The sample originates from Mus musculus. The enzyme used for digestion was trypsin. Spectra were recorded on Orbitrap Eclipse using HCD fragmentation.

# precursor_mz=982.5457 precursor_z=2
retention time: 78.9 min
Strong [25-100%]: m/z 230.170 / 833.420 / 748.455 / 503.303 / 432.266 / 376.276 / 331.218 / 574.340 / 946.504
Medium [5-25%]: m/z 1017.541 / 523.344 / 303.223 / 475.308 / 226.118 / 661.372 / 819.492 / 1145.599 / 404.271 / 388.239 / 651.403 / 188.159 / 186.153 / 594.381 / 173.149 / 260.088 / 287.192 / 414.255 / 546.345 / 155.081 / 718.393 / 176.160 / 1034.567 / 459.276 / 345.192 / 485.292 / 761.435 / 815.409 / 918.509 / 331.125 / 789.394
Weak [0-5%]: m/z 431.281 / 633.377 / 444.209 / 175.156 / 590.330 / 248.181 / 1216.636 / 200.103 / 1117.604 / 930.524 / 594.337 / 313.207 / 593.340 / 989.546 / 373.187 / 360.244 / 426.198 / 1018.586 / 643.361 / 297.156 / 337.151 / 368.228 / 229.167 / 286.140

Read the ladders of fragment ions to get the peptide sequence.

Given a precursor m/z of 982.5457 and a charge of 2+, the neutral mass equals 1963.077 Da.

y fragments, read from the C-terminus, starting with one water and one proton (19.018):
y1 376.276: +357.258 = K(+229.16)
y2 523.344: +147.068 = F
y3 594.381: +71.037 = A
y4 651.403: +57.022 = G
y5 748.455: +97.052 = P
y6 819.492: +71.037 = A
y8 1018.586: +199.094 = a gap (could be A + Q, in either order)
What is left from the last y ion to MH+: 945.50 = residues left unassigned

We read the b series from the N-terminus, starting from a proton (1.007):
b1 331.218: +330.211 = T with the terminal +229.16
b2 432.266: +101.048 = T
b3 503.303: +71.037 = A
b4 574.340: +71.037 = A
b5 661.372: +87.032 = S
b6 718.393: +57.021 = G
b7 833.420: +115.027 = D
b8 946.504: +113.084 = L/I
b9 1017.541: +71.037 = A
b10 1145.599: +128.058 = Q
b11 1216.636: +71.037 = A

Sequence matched: (tmt)-TTAASGDLAQAPGAFK(tmt) (theoretical mass 1963.078 Da). The ladders do not distinguish L from I.

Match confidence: firm
Matched peaks: 155.081 [internal PG]; 200.103 [internal AQ]; 226.118 [internal APG]; 230.170 [cleaved tag]; 260.088 [internal SGD]; 286.140 [internal GDL]; 297.156 [internal QAP]; 303.223 [a1]; 331.125 [internal ASGD]; 331.218 [b1]; 373.187 [internal PGAF]; 376.276 [y1]; 404.271 [a2]; 414.255 [b2-H2O]; 432.266 [b2]; 475.308 [a3]; 485.292 [b3-H2O]; 503.303 [b3]; 523.344 [y2]; 546.345 [a4]; 574.340 [b4]; 594.381 [y3]; 633.377 [a5]; 643.361 [b5-H2O]; 651.403 [y4]; 661.372 [b5]; 718.393 [b6]; 748.455 [y5]; 815.409 [b7-H2O]; 819.492 [y6]; 833.420 [b7]; 918.509 [a8]; 930.524 [y7-NH3]; 946.504 [b8]; 989.546 [a9]; 1017.541 [b9]; 1018.586 [y8]; 1117.604 [a10]; 1145.599 [b10]; 1216.636 [b11]